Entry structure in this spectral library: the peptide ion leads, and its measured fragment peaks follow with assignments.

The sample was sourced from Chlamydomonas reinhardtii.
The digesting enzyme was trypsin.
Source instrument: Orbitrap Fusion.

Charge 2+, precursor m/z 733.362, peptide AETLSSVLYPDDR
> 102.055, 20.3 [E immonium]
> 175.119, 34.0 [y1]
> 265.090, 19.3
> 284.124, 29.8 [b3-H2O]
> 290.146, 33.2 [y2]
> 302.134, 22.0 [b3]
> 665.286, 61.1 [y5]
> 759.387, 64.0
> 778.371, 79.9 [y6]
> 877.437, 37.6 [y7]
> 964.477, 25.9 [y8]
> 1051.499, 100.0 [y9]
Posterior probability: 99%

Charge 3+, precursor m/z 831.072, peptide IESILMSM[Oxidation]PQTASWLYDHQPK
> 120.081, 21.8
> 173.128, 23.3 [SI-CO internal]
> 173.486, 19.3
> 201.123, 23.9 [SI internal]
> 215.139, 71.9 [a2]
> 226.118, 14.0 [PQ internal]
> 243.134, 64.9 [b2]
> 244.165, 17.7 [y2]
> 312.155, 67.7 [b3-H2O]
> 330.166, 42.2 [b3]
> 330.451, 15.3
> 425.239, 18.0 [b4-H2O]
> 443.250, 21.1 [b4]
> 467.859, 14.4
> 471.239, 14.8
> 553.202, 15.9
> 711.907, 16.6
> 734.337, 23.3
> 740.675, 16.3
> 776.881, 16.4 [y13-H2O(2+)]
> 785.886, 100.0 [y13(2+)]
> 787.375, 16.3 [y6]
> 788.919, 38.8
> 817.415, 16.4
> 825.047, 24.4
> 838.457, 14.6
> 844.094, 14.5
> 859.405, 25.8 [y14(2+)]
> 860.239, 16.7
> 900.456, 21.6 [y7]
> 902.918, 83.7 [y15(2+)]
> 912.586, 14.3
> 916.486, 23.7
> 936.440, 16.8 [y16-CH4SO(2+)]
> 938.500, 14.4
> 938.553, 14.1
> 960.998, 14.2
> 968.438, 91.3 [y16(2+)]
> 992.984, 20.2 [y17-CH4SO(2+)]
> 996.432, 14.2
> 1024.983, 47.8 [y17(2+)]
> 1025.483, 76.0 [y17(2+) iso1]
> 1052.001, 16.9
> 1093.035, 16.5 [y19-CH4SO(2+)]
> 1100.124, 18.3
> 1101.500, 18.1
> 1102.003, 27.2
> 1125.041, 66.6 [y19(2+)]
> 1173.566, 14.3 [y9]
> 1179.712, 14.1
> 1202.786, 14.5
> 1243.900, 15.3
> 1286.282, 16.4
> 1301.980, 15.0
> 1388.144, 16.2
> 1483.330, 16.5
> 1571.760, 14.6
> 1591.897, 16.7
> 1682.619, 14.7
> 1710.919, 15.5
> 1726.453, 14.5
> 1776.747, 14.3
> 1803.723, 14.5
> 1983.872, 15.9
Posterior probability: 99%